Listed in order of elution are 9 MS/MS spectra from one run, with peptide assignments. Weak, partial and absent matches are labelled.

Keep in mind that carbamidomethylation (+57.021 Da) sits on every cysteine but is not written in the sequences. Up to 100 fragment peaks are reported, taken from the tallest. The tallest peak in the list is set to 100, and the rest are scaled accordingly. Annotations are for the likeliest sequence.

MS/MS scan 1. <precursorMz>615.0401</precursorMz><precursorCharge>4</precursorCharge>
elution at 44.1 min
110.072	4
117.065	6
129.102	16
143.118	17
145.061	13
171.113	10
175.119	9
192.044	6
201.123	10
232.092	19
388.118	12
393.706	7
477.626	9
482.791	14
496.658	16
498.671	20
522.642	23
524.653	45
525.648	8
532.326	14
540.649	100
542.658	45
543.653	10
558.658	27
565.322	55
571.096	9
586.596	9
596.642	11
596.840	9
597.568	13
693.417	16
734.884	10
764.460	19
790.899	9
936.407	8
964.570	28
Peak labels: y1 +R = 175.119, y4 +PK[Formyl]H = 565.322, y5 +K = 693.417, y6 +A = 764.460, y8 +SL = 964.570, y8^2+ = 482.791, y9^2+ +V = 532.326, y10^2+ +E = 596.840, y12^2+ +EM[Oxidation] = 734.884, b2 +SG = 145.061, b3 +S = 232.092, y13-NH3^2+ = 790.899, a2 = 117.065, imm H = 110.072
Putative IDs:
- SGSPSDNSGAEEM[Oxidation]EVSLAKPK[Formyl]HR: 35%
Neutral mass: 2456.131 Da

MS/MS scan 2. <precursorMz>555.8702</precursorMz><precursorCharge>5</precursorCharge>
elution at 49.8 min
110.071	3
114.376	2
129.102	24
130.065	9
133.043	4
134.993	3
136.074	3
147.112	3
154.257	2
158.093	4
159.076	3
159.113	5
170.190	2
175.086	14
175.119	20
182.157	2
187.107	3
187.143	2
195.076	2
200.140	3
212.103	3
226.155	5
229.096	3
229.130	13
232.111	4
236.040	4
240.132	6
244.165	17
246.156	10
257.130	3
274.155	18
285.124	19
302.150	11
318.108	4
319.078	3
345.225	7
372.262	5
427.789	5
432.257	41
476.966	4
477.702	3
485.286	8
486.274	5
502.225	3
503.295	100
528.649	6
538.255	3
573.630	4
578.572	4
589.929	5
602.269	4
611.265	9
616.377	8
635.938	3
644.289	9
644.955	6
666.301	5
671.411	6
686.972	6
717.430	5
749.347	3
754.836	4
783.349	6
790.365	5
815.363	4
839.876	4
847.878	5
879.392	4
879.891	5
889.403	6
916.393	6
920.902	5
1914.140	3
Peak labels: y1 +R = 175.119, y2 +A = 246.156, y3 +V = 345.225, y4 +S = 432.257, y5 +A = 503.295, y6 +I = 616.377, y7 +T = 717.430, b14^2+ = 916.393, b14^3+ = 611.265, b15^3+ +V = 644.289, b16^3+ +Q = 686.972, y1-NH3 = 158.093, y2-NH3 = 229.130, y5-H2O = 485.286, y5-NH3 = 486.274, internal AS = 159.076, internal SV-CO = 159.113, internal SV = 187.107, internal AK = 200.140, imm H = 110.071, imm C(cam) = 133.043
Putative IDs:
- VW[Dioxidation]DMTTHRAKEM[Oxidation]HCVQTIASVAR: 15%
- VW[Dioxidation]DM[Oxidation]TTHRAKEMHCVQTIASVAR: 15%
- VWDM[Oxidation]TTHRAKEM[Dioxidation]HCVQTIASVAR: 10%
The doubt is over which residue is modified.
Neutral mass: 2774.315 Da

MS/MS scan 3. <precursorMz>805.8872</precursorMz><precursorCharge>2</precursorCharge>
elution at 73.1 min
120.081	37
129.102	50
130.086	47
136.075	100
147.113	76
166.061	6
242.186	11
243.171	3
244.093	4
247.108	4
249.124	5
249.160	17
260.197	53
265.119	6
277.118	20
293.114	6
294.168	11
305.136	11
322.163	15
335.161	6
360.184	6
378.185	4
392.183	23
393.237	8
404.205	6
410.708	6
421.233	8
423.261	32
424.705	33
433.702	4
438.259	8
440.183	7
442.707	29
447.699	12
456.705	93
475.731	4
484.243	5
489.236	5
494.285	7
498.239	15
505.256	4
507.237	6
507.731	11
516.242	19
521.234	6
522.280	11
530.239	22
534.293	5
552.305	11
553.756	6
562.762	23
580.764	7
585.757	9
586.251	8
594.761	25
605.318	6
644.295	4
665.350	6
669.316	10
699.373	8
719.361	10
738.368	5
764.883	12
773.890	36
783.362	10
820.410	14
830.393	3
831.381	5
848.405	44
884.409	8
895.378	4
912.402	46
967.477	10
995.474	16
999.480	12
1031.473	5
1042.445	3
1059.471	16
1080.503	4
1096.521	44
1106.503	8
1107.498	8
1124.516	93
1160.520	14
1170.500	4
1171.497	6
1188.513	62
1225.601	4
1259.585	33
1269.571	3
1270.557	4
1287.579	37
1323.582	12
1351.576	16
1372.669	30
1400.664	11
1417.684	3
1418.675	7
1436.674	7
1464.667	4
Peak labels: y1 +K = 147.113, y2 +L = 260.197, y3 +Y = 423.261, y4 +E = 552.305, y5 +F = 699.373, b1 +[Formyl]-H = 166.061, b2 +R = 322.163, b3 +V = 421.233, b4 +T = 522.280, b5 +M[Oxidation] = 669.316, b6 +N = 783.362, b6^2+ = 392.183, b7 +E = 912.402, b7^2+ = 456.705, b8 +F = 1059.471, b8^2+ = 530.239, b9 +E = 1188.513, b9^2+ = 594.761, b10 +Y = 1351.576, b11 +L = 1464.667, y1-H2O = 129.102, y1-NH3 = 130.086, y2-H2O = 242.186, y2-NH3 = 243.171, y4-H2O = 534.293, b2-NH3 = 305.136, b3-NH3 = 404.205, b4-NH3 = 505.256, b5-CH4SO = 605.318, b6-CH4SO = 719.361, b7-CH4SO = 848.405, b7-NH3 = 895.378, b7-H2O^2+ = 447.699, b8-CH4SO = 995.474, b8-NH3 = 1042.445, b8-H2O^2+ = 521.234, b9-CH4SO = 1124.516, b9-H2O = 1170.500, b9-NH3 = 1171.497, b9-H2O^2+ = 585.757, b9-NH3^2+ = 586.251, b10-CH4SO = 1287.579, b11-CH4SO = 1400.664, a2 = 294.168, a3 = 393.237, a4 = 494.285, a7 = 884.409, a8 = 1031.473, a9 = 1160.520, a10 = 1323.582, a11 = 1436.674, p-CH4SO^2+ = 773.890, internal NE = 244.093, internal EF-CO = 249.124, internal EY-CO = 265.119, internal EF = 277.118, internal EY = 293.114, internal FEY = 440.183, imm F = 120.081, imm Y = 136.075
Putative IDs:
- [Formyl]-HRVTM[Oxidation]NEFEYLK: 80%
Neutral mass: 1609.760 Da

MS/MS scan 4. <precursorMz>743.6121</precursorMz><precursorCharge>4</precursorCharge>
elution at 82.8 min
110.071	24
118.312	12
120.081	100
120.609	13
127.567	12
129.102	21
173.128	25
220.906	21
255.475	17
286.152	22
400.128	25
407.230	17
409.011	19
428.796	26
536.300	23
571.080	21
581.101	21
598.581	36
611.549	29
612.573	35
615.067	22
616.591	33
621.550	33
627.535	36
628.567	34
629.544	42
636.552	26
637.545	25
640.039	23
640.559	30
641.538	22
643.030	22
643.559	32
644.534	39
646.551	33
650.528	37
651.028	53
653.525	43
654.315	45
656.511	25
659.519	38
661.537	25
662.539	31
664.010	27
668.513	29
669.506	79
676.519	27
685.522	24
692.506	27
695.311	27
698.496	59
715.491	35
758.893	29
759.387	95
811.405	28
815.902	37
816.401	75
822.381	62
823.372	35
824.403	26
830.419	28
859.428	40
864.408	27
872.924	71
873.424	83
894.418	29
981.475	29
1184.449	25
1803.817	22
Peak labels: y3 +LM[Oxidation]K = 407.230, y5 +CQ = 695.311, y6 +Q = 823.372, y7 +A = 894.418, b2 +ER = 286.152, b7 = 822.381, b13^2+ = 758.893, b14^2+ +N = 815.902, b15^2+ +N = 872.924, y1-H2O = 129.102, y6-CH4SO = 759.387, y7-CH4SO = 830.419, y14-H2O^2+ = 824.403, b15-NH3^2+ = 864.408, b17-NH3^2+ = 981.475, imm F = 120.081, b15^2+ M+1 = 873.424
Putative IDs:
- ERPQD[Dehydrated]VDQREAPLNNFSVAQCQLM[Oxidation]K: 20%
- ERPQDVD[Dehydrated]QREAPLNNFSVAQCQLM[Oxidation]K: 20%
The doubt is over which residue is modified.
Neutral mass: 2970.419 Da

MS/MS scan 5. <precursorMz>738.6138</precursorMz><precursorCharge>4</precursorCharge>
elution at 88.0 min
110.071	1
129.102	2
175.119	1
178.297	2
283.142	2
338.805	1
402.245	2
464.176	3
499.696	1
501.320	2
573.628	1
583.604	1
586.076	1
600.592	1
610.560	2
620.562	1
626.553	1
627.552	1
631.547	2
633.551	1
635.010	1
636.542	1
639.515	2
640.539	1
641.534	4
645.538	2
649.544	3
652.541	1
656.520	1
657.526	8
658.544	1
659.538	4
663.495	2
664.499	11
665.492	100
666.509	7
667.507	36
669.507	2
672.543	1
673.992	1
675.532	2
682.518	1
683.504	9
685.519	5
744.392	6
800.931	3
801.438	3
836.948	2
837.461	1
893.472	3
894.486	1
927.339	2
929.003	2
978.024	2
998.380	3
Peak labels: y1 +R = 175.119, y4 +VAG = 402.245, y14^2+ = 744.392, y15^2+ +I = 800.931, y17^2+ +NA = 893.472, b7 = 927.339, b7^2+ = 464.176, b8 +A = 998.380, b8^2+ = 499.696, imm H = 110.071, y15^2+ M+1 = 801.438
Putative IDs:
- TM[Oxidation]H[Oxidation]CHLDAPANAISVCRDAAQVVVAGR: 20%
- TM[Oxidation]HCH[Oxidation]LDAPANAISVCRDAAQVVVAGR: 20%
The doubt is over which residue is modified.
Neutral mass: 2950.426 Da

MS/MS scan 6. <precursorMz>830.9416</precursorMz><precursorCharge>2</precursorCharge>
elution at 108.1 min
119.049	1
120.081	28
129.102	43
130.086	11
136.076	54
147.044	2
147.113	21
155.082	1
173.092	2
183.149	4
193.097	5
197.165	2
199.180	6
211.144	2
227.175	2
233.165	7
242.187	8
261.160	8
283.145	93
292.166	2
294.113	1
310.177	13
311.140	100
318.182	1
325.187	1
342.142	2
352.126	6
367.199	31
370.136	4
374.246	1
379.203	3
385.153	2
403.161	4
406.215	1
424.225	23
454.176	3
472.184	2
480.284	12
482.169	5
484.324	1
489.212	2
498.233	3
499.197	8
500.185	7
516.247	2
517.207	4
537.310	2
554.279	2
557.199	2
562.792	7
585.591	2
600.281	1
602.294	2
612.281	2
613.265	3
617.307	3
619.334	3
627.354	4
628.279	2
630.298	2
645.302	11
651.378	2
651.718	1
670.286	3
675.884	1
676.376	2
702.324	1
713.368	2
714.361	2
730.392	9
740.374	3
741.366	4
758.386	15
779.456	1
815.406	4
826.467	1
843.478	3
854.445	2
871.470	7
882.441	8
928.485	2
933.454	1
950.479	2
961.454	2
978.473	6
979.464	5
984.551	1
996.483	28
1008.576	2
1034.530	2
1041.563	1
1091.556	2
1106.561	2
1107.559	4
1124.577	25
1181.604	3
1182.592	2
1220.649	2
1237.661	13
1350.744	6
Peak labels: y1 +K = 147.113, y2 +Y = 310.177, y3 +G = 367.199, y4 +I = 480.284, y5 +F = 627.354, y8 +D[Dehydrated]GT = 882.441, y9 +N = 996.483, y10 +K = 1124.577, y10^2+ = 562.792, y11 +L = 1237.661, y11^2+ = 619.334, y12 +L = 1350.744, b2 +YF = 311.140, b3 +L = 424.225, b4 +L = 537.310, b9 = 1034.530, b10 +F = 1181.604, y1-H2O = 129.102, y1-NH3 = 130.086, y2-H2O = 292.166, y9-H2O = 978.473, y10-H2O = 1106.561, y10-NH3 = 1107.559, y10-NH3^2+ = 554.279, b3-H2O = 406.215, a2 = 283.145, internal LL-CO = 199.180, internal LL = 227.175, internal FL-CO = 233.165, internal LK = 242.187, internal FL = 261.160, internal FIG = 318.182, internal ND[Dehydrated]GT = 370.136, internal FLL = 374.246, internal D[Dehydrated]GTF = 403.161, imm F = 120.081, imm Y = 136.076
Putative IDs:
- YFLLKND[Dehydrated]GTFIGYK: 65%
- YFLLKNDGT[Dehydrated]FIGYK: 20%
The doubt is over which residue is modified.
Neutral mass: 1659.869 Da

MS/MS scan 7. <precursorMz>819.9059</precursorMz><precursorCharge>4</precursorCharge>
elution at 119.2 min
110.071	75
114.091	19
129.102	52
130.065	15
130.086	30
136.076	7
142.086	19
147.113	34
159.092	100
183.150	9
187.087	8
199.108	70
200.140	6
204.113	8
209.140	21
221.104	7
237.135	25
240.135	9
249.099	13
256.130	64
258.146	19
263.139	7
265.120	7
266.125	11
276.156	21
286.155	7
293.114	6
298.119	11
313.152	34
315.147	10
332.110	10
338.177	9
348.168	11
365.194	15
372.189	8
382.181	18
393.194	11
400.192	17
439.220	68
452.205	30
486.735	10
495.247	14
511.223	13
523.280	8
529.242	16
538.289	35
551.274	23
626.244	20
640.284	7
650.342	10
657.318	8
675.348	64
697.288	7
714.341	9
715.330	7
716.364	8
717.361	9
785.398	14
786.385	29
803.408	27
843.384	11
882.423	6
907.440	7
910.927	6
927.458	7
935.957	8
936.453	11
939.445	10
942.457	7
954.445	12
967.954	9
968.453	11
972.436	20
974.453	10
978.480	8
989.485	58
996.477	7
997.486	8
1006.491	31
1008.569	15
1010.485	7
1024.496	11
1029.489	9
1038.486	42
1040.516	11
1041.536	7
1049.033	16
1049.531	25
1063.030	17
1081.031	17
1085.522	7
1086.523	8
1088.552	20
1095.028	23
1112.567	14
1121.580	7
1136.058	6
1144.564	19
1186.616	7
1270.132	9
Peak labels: y1 +K = 147.113, y2 +E = 276.156, y3 +Y = 439.220, y4 +V = 538.289, y5 +H = 675.348, y5^2+ = 338.177, y6 +Q = 803.408, y7 +W = 989.485, y7^2+ = 495.247, y8 +V = 1088.552, b1 +[Formyl]-L = 142.086, b2 +G = 199.108, b3 +G = 256.130, b4 +G = 313.152, b9 = 843.384, b10 +E = 972.436, b11 +I = 1085.522, b17^2+ = 974.453, b19^2+ +AG = 1038.486, b20^2+ +I = 1095.028, b21^2+ +V = 1144.564, y1-H2O = 129.102, y1-NH3 = 130.086, y2-H2O = 258.146, y6-H2O = 785.398, y6-NH3 = 786.385, y7-NH3^2+ = 486.735, b7-H2O = 626.244, b19-H2O^2+ = 1029.489, b20-NH3^2+ = 1086.523, b21-NH3^2+ = 1136.058, a1 = 114.091, internal AK = 200.140, internal HV-CO = 209.140, internal HV = 237.135, internal VY = 263.139, internal YE-CO = 265.120, internal QH = 266.125, internal VW = 286.155, internal YE = 293.114, internal WQ = 315.147, internal SED = 332.110, internal QHV = 365.194, internal WQH = 452.205, internal HVYE = 529.242, internal VWQH = 551.274, imm H = 110.071, imm Y = 136.076, imm W = 159.092
Putative IDs:
- [Formyl]-LGGGSEDAKEIM[Oxidation]QHRFFAGIVWQHVYEK: 85%
Modifications: formylation on the N-terminus and oxidation on M12; Theoretical neutral mass: 3275.5822 Da; Explained intensity: 70%; Bond coverage: 17 of 27; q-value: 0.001; Neutral mass: 3275.594 Da

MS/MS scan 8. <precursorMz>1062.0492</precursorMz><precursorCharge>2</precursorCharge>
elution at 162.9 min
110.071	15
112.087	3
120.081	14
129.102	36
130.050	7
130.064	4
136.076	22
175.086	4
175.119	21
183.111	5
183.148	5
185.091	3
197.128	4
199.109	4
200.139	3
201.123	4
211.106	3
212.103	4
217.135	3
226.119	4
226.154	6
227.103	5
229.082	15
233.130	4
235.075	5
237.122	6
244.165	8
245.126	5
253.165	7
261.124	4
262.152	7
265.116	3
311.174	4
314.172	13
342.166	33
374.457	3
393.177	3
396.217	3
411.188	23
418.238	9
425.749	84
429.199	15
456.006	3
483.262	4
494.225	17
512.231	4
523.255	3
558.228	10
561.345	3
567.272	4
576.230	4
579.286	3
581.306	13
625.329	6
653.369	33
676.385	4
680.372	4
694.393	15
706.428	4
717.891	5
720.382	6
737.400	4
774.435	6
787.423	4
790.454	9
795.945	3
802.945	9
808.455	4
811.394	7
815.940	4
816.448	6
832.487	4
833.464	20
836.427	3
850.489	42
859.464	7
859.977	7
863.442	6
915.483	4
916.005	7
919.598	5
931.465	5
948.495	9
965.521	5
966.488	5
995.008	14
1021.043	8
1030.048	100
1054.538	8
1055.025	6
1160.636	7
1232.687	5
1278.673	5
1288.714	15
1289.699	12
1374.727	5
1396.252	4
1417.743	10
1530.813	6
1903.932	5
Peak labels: y1 +R = 175.119, y2 +S = 262.152, y4 +GV = 418.238, y5 +Y = 581.306, y6 +R = 737.400, y7 +I = 850.489, y8 +D = 965.521, y12^2+ = 653.369, y13^2+ +E = 717.891, y14^2+ +L = 774.435, b2 +[Formyl]-AE = 229.082, b3 +I = 342.166, b4 +S = 429.199, b5 +M[Oxidation] = 576.230, b17^2+ = 931.465, y2-NH3 = 245.126, y6-NH3 = 720.382, y7-H2O = 832.487, y7-NH3 = 833.464, y8-NH3 = 948.495, y10-NH3 = 1160.636, y12-NH3 = 1288.714, y13-NH3 = 1417.743, y14-NH3 = 1530.813, b4-H2O = 411.188, b5-H2O = 558.228, b18-NH3^2+ = 966.488, a3 = 314.172, p-CH4SO^2+ = 1030.048, imm R-NH3 = 112.087, imm Y = 136.076
Putative IDs:
- [Formyl]-AEISM[Oxidation]LEGAVLDIRYGVSR: 90%
Modifications: formylation on the N-terminus and oxidation on M5; Theoretical neutral mass: 2122.0729 Da; Explained intensity: 49%; Bond coverage: 13 of 18; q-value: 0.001; Neutral mass: 2122.084 Da

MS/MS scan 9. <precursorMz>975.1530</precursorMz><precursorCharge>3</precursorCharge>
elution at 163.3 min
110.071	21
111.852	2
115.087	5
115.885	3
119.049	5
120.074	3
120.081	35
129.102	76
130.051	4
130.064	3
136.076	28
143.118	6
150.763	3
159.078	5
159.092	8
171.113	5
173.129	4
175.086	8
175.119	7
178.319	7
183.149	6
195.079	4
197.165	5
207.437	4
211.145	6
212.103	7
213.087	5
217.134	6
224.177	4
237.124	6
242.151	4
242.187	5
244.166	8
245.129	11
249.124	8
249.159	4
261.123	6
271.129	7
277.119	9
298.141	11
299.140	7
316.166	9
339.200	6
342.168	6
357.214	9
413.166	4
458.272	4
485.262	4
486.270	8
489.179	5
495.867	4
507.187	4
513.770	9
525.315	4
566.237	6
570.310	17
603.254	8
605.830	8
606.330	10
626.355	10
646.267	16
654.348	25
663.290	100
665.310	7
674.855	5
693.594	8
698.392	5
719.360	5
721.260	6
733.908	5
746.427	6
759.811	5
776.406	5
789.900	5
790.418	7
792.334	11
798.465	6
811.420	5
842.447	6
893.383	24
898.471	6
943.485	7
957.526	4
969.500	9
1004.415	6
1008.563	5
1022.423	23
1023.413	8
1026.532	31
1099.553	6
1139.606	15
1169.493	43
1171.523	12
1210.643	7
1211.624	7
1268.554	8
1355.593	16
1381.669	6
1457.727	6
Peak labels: y1 +R = 175.119, y6 = 566.237, y7 +P = 663.290, y8 +E = 792.334, y9 +T = 893.383, y10 +E = 1022.423, y11 +F = 1169.493, y12 +V = 1268.554, y13 +S = 1355.593, b2 +KL = 242.187, b3 +D = 357.214, b6 +PAE = 654.348, b8 +PF = 898.471, b9 +A = 969.500, b9^2+ = 485.262, b10 +G = 1026.532, b10^2+ = 513.770, b11 +L = 1139.606, b11^2+ = 570.310, b12 +A = 1210.643, b12^2+ = 605.830, y7-NH3 = 646.267, y10-H2O = 1004.415, b2-H2O = 224.177, b3-H2O = 339.200, b16-NH3^2+ = 776.406, a6 = 626.355, internal GL-CO = 143.118, internal AS = 159.078, internal GL = 171.113, internal PGG = 212.103, internal DP = 213.087, internal PF-CO = 217.134, internal AGL = 242.151, internal PF = 245.129, internal FE-CO = 249.124, internal FE = 277.119, internal PAE = 298.141, internal PFA = 316.166, internal DPAE = 413.166, internal PFAGL = 486.270, internal PGGGGM[Dioxidation] = 489.179, imm F = 120.081, b12^2+ M+1 = 606.330
Putative IDs:
- KLDPAEPFAGLASSALSVFETEPGGGGM[Dioxidation]R: 85%
Modifications: dioxidation on M28; Theoretical neutral mass: 2922.4069 Da; Explained intensity: 58%; Bond coverage: 17 of 28; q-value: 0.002; Neutral mass: 2922.437 Da

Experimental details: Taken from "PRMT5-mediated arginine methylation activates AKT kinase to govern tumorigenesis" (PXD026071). The specimen is from Homo sapiens. Experimental condition: strain: HEK293T; material: cells; genotype: HA-AKT1 overexpression; time: 48 h post transfection; extract: HA immunoprecipitation, AKT1 gel band. Peptides were generated by digestion with trypsin. Mass spectrometer Orbitrap Fusion Lumos, fragmentation HCD.